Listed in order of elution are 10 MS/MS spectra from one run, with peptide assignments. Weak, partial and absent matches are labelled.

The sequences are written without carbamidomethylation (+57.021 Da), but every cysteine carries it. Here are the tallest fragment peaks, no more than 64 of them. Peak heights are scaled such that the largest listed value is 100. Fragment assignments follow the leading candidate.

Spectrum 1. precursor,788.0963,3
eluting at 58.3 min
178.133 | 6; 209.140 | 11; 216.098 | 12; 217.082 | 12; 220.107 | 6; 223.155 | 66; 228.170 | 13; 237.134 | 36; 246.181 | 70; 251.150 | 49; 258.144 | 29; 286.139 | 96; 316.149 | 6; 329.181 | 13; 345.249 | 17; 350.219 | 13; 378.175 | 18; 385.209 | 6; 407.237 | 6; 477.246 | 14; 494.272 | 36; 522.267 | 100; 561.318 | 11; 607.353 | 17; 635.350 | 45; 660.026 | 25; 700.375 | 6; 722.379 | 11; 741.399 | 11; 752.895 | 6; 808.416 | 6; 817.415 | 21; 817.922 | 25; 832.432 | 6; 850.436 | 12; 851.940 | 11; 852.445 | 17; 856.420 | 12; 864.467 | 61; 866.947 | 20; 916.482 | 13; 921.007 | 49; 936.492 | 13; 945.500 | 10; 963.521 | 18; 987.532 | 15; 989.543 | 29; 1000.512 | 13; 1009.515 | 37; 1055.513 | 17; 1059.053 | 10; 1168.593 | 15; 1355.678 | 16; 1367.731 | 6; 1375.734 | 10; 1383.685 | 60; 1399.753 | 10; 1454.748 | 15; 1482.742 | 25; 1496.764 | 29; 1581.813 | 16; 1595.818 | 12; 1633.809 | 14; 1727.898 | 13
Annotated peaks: 246.181 y2 +VK, 345.249 y3 +V, 1399.753 y13, 700.375 y13++, 1727.898 y16 +SQL, 864.467 y16++, 921.007 y17++ +I, 989.543 y18++ +H, 286.139 b3 +DGL, 385.209 b4 +V, 522.267 b5 +H, 635.350 b6 +I, 722.379 b7 +S, 850.436 b8 +Q, 963.521 b9 +L, 866.947 b16++, 916.482 b17++ +V, 1009.515 b19++ +GE, 1059.053 b20++ +V, 228.170 y2-H2O, 832.432 b8-H2O, 945.500 b9-H2O, 936.492 b18-NH3++, 1000.512 b19-H2O++, 258.144 a3, 494.272 a5, 607.353 a6, 209.140 int. VH-CO, 216.098 int. SQ, 223.155 int. HI-CO, 237.134 int. VH, 251.150 int. HI, 329.181 int. ISQ, 350.219 int. LVH, 407.237 int. GLVH
Proposed sequence: DGLVHISQLSQGRPE(+14.02)TVGEVVK
Probability correct: 0.45
Not ruled out: DGLVHISQLSQGR(+14.02)PETVGEVVK, 0.40; something else, 0.15
The fragments leave the site open.

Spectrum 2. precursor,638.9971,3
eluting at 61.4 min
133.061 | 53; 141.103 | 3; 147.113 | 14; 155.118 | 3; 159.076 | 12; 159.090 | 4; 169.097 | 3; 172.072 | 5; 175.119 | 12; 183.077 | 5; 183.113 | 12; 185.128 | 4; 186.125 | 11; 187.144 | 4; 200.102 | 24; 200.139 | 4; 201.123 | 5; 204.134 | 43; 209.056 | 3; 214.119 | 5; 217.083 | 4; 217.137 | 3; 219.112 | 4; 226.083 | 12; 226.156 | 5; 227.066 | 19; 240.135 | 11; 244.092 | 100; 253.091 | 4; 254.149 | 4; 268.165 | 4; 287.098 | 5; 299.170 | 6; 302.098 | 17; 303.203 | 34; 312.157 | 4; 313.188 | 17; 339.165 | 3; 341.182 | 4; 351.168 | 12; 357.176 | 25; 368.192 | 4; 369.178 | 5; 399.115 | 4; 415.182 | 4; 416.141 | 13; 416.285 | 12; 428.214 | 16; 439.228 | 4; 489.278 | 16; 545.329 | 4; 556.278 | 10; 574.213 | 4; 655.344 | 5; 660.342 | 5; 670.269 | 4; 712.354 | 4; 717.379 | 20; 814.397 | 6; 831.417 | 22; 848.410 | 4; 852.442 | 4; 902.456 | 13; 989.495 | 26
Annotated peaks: 147.113 y1 +K, 204.134 y2 +G, 303.203 y3 +V, 545.329 y5 +E(+14.02)V, 717.379 y7 +GD, 831.417 y8 +N, 902.456 y9 +A, 989.495 y10 +S, 244.092 b2 +DQ, 357.176 b3 +I, 428.214 b4 +A, 556.278 b5 +Q, 655.344 b6 +V, 712.354 b7 +G, 186.125 y2-H2O, 814.397 y8-NH3, 226.083 b2-H2O, 227.066 b2-NH3, 339.165 b3-H2O, 159.076 int. GT, 172.072 int. NG, 183.113 int. IS-H2O, 185.128 int. IA, 200.102 int. AQ, 201.123 int. IS, 287.098 int. NGD, 299.170 int. AQV, 313.188 int. QIA, 415.182 int. GDE(+14.02)V
Proposed sequence: DQIAQVGTISANGDE(+14.02)VVGK
Probability correct: 0.65
Not ruled out: something else, 0.35

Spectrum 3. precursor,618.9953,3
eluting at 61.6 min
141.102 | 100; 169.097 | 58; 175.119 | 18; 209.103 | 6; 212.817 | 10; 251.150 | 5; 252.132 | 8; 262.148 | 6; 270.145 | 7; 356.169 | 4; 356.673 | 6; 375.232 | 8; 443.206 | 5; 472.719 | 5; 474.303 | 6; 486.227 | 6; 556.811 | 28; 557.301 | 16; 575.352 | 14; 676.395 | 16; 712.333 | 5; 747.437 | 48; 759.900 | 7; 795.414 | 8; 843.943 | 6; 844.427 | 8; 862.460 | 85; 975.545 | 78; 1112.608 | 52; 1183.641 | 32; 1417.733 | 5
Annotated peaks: 175.119 y1 +R, 262.148 y2 +S, 375.232 y3 +L, 474.303 y4 +V, 575.352 y5 +T, 676.395 y6 +T, 747.437 y7 +A, 862.460 y8 +D, 975.545 y9 +L, 1112.608 y10 +H, 556.811 y10++, 1183.641 y11 +A, 1417.733 y13 +SF, 759.900 y14++ +T, 795.414 y15++ +A, 843.943 y16++ +P, 169.097 b2 +PA, 141.102 a2, 209.103 int. AH, 251.150 int. HL, 252.132 int. PAT-H2O, 270.145 int. PAT, 356.169 int. FAH, 443.206 int. SFAH
Proposed sequence: PAPATSFAHLDATTVLSR
Probability correct: 0.99
Error: +0.3 ppm | Backbone bonds with an ion: 15 of 17

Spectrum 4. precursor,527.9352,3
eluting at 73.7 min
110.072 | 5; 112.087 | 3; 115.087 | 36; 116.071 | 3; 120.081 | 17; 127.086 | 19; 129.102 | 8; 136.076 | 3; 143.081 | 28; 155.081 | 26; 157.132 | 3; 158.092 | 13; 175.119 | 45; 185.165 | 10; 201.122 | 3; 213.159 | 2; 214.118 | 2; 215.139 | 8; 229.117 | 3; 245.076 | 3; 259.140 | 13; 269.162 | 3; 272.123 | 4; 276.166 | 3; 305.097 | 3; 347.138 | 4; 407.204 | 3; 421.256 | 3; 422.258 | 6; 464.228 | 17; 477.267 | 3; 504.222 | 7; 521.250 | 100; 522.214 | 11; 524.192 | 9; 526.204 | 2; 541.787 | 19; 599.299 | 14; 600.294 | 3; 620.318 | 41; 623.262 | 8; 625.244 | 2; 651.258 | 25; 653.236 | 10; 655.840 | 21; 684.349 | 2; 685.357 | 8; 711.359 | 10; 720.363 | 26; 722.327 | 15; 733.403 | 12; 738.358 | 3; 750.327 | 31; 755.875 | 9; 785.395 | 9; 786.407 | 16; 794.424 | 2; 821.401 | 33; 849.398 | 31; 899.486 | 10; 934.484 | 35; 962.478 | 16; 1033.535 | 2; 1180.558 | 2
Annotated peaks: 175.119 y1 +R, 276.166 y2 +T, 407.204 y3 +M, 464.228 y4 +G, 521.250 y5 +G, 620.318 y6 +V, 733.403 y7 +L, 541.787 y10++ +E(+21.98)VV, 599.299 y11++ +D, 655.840 y12++ +I, 720.363 y13++ +E, 755.875 y14++ +A, 143.081 b2 +AA, 272.123 b3 +E, 651.258 b6 +IDE(+21.98), 750.327 b7 +V, 849.398 b8 +V, 962.478 b9 +L, 158.092 y1-NH3, 259.140 y2-NH3, 504.222 y5-NH3, 1180.558 y11-NH3, 711.359 y13-H2O++, 115.087 a2, 623.262 a6, 722.327 a7, 821.401 a8, 934.484 a9, 185.165 int. VL-CO, 201.122 int. ID-CO, 213.159 int. VL, 214.118 int. VGG, 229.117 int. ID, 347.138 int. GGMT, 112.087 Imm-R-NH3
Proposed sequence: AAEIDEVVLVGGMTR and a sodium ion in place of a proton (+21.982 Da), position not fixed by the fragments
Probability correct: 0.90

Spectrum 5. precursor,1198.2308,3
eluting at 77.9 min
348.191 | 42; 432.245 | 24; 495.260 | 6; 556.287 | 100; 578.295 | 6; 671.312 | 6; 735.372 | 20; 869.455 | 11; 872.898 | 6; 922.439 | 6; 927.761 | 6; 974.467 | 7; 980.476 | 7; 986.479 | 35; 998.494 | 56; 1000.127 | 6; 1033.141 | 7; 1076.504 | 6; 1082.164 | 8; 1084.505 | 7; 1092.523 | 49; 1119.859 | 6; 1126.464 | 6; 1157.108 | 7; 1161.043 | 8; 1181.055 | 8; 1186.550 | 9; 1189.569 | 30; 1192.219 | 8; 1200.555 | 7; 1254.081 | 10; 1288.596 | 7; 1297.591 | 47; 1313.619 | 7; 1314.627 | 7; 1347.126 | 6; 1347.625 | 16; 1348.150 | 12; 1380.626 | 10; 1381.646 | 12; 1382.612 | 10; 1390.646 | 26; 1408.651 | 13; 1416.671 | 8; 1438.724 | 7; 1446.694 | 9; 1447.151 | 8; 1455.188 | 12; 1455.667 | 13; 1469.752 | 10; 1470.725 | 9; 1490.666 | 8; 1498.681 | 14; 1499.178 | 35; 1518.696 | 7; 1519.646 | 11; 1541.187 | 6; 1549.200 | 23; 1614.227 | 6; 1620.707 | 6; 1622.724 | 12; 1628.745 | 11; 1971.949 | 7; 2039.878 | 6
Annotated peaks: 556.287 y4, 671.312 y5 +D, 869.455 y7 +VV, 1200.555 y10 +SDE, 1313.619 y11 +I, 1469.752 y12 +R, 735.372 y12++, 872.898 y14++ +CD, 922.439 y15++ +V, 1971.949 y16 +K, 986.479 y16++, 1092.523 y18++ +PD, 1161.043 y19++ +H, 1189.569 y20++ +G, 1254.081 y21++ +E, 1347.126 y23++ +VS, 1390.646 y24++ +S, 1455.188 y25++ +E, 1498.681 y26++ +S, 1549.200 y27++ +T, 1622.724 y28++ +F, 1082.164 y28+++, 1119.859 y29+++ +L, 348.191 b3 +SFL, 495.260 b4 +F, 998.494 b9, 1408.651 b13, 1620.707 b15 +PD, 1297.591 b23++, 1518.696 b27++, 1181.055 y20-NH3++, 1381.646 y24-H2O++, 1614.227 y28-NH3++, 578.295 b5-H2O, 980.476 b9-H2O, 1288.596 b23-H2O++, 1192.219 precursor-NH3+++, 1314.627 y11 13C, 1347.625 y23++ 13C, 1499.178 y26++ 13C
Proposed sequence: SFLFTSESVSEGHPDKVCDRISDEVVDAFYR selected as M+1
Probability correct: 0.99
Backbone bonds with an ion: 22 of 30

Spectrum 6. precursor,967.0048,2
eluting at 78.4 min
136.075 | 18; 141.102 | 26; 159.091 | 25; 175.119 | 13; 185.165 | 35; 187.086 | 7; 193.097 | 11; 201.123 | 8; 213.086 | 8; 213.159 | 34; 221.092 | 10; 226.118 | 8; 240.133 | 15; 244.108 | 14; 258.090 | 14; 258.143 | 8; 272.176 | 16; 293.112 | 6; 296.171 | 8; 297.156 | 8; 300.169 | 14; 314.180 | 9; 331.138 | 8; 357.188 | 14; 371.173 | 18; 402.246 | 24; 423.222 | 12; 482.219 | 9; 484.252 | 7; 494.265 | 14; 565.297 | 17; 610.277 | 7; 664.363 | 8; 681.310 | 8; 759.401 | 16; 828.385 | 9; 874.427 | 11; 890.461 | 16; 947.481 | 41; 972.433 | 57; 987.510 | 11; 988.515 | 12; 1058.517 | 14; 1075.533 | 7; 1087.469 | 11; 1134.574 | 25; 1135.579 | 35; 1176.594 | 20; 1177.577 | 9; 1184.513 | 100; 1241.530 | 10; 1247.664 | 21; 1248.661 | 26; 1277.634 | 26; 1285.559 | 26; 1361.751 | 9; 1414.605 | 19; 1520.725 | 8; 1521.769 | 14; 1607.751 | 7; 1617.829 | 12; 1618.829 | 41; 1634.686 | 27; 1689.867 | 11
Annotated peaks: 175.119 y1 +R, 402.246 y4 +AVG, 759.401 y7 +EID, 874.427 y8 +D, 987.510 y9 +I, 1134.574 y10 +F, 1247.664 y11 +I, 1617.829 y14 +PCI, 314.180 b3 +KNA, 226.118 b2-NH3, 296.171 b3-H2O, 297.156 b3-NH3, 988.515 y9 13C, 1135.579 y10 13C, 1248.661 y11 13C, 1618.829 y14 13C
Proposed sequence: KNAPCIIFIDEIDAVGR selected as M+2
Probability correct: 0.85
Not ruled out: something else, 0.15
Backbone bonds with an ion: 8 of 16

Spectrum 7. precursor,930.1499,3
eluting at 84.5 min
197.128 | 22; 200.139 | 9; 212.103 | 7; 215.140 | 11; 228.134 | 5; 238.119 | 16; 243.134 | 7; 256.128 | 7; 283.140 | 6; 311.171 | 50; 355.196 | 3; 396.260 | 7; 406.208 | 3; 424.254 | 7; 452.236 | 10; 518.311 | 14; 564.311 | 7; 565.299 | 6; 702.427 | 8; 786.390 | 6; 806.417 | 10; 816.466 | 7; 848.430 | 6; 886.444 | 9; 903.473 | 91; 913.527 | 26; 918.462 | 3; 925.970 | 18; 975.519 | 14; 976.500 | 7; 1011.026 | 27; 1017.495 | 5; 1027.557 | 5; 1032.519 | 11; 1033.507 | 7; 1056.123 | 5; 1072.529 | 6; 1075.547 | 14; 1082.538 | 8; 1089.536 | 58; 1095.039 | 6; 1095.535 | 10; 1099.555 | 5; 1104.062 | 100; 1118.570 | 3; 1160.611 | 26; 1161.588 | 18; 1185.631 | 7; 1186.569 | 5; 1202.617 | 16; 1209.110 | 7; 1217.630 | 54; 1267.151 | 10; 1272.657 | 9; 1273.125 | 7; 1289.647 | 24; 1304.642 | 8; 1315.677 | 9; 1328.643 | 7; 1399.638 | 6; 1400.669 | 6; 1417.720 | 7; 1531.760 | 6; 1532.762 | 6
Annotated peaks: none
Proposed sequence: no reliable match

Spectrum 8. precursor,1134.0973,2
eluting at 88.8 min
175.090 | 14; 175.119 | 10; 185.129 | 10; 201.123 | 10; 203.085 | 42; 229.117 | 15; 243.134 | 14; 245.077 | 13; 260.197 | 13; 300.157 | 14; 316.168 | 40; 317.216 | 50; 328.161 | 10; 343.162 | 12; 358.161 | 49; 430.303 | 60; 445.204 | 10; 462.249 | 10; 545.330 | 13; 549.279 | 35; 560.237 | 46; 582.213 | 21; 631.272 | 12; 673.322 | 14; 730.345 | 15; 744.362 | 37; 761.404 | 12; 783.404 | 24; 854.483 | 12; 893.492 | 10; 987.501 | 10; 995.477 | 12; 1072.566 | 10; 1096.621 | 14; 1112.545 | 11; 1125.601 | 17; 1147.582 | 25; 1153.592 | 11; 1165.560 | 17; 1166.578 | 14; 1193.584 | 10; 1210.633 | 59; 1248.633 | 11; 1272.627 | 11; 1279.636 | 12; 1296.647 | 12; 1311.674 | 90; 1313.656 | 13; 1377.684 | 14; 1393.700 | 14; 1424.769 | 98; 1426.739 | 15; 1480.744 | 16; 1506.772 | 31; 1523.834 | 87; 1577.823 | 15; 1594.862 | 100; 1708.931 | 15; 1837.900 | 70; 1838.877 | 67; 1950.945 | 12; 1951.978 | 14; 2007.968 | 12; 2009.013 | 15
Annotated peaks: none
Proposed sequence: unknown

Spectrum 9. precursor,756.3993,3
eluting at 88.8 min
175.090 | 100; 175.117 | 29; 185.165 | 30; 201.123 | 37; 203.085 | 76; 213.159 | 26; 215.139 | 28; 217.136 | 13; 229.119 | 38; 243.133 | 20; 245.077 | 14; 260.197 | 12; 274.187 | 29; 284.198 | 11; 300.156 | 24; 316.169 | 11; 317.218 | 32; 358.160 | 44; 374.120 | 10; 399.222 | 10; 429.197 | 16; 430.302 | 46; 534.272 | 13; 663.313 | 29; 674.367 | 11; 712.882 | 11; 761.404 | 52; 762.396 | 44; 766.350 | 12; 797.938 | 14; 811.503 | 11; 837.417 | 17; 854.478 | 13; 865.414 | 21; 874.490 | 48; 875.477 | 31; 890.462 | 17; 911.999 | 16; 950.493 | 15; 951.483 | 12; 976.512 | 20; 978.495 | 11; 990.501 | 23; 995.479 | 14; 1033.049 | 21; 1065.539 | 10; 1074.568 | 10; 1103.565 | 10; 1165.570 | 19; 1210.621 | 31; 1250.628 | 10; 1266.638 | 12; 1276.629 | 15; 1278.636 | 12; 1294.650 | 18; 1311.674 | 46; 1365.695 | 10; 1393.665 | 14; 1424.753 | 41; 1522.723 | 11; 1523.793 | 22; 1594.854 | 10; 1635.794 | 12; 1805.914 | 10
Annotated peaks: none
Proposed sequence: unknown

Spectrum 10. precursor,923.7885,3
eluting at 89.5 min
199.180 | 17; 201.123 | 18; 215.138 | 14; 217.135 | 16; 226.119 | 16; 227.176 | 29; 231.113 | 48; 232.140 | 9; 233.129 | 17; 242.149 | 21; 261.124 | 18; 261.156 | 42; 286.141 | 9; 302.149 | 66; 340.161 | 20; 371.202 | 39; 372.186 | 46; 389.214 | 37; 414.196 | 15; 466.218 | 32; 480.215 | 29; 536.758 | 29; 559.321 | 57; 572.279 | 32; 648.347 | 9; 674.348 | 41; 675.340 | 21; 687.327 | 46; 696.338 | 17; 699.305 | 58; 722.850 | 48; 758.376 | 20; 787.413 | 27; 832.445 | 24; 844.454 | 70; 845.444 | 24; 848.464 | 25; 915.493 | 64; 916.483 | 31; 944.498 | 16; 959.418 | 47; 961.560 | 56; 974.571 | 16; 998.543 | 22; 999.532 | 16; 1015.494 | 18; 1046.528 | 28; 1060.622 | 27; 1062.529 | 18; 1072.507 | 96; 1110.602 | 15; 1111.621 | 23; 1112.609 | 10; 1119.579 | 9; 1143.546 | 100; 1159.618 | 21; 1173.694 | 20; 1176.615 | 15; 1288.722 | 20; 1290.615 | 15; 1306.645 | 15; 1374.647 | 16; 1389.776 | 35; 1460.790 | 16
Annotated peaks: 261.156 y2 +NK, 389.214 y3 +Q, 559.321 y5 +GI, 674.348 y6 +D, 844.454 y8 +GL, 915.493 y9 +A, 1046.528 y10 +M, 1159.618 y11 +L, 1306.645 y12 +M(+15.99), 699.305 b7, 959.418 b9 +PY, 1072.507 b10 +L, 1143.546 b11 +A, 1290.615 b12 +F, 371.202 y3-H2O, 372.186 y3-NH3, 1374.647 b13-NH3, 217.135 a2, 226.119 int. PGA, 233.129 int. PY-CO, 242.149 int. IQ, 261.124 int. PY, 286.141 int. GLD, 340.161 int. PGAN, 414.196 int. DGIQ
Proposed sequence: FPDPGANPYLAFTAM(+15.99)LMAGLDGIQNK selected as M+1
Probability correct: 0.90
Backbone bonds with an ion: 14 of 25

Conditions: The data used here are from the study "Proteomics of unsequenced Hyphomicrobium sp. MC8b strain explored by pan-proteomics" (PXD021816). organism=Hyphomicrobium sp. MC8b. Conditions of this sample: strain: MC8b; material: cells; medium: mineral minimal medium; time: exponential phase; genome: PRJEB40967. The proteins were cleaved with trypsin. The instrument in this experiment was Q Exactive HF.